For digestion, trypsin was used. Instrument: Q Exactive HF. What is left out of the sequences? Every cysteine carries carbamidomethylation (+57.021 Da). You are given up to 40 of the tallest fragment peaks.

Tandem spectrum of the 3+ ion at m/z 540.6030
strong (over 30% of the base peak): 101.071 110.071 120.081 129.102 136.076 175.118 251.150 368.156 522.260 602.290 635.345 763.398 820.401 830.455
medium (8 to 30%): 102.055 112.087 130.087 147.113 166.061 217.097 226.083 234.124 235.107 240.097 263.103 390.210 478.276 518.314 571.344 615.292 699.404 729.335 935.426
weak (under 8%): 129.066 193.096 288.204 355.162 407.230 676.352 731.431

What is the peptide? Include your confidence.
KVEEENQGAIDM(ox)IK (very strong)

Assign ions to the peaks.
y1-H2O = 129.102; y4 = 522.260; y5 = 635.345; y7 = 763.398; Imm-Q = 101.071; y1 = 147.113; b6 = 729.335; y3-NH3 = 390.210; Imm-E = 102.055; y7-CH4SO = 699.404; y5-CH4SO = 571.344; y1-NH3 = 130.087; b5 = 615.292; y3 = 407.230

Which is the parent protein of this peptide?
Cytospin-B (Specc1, Q5SXY1), residues 496 to 509.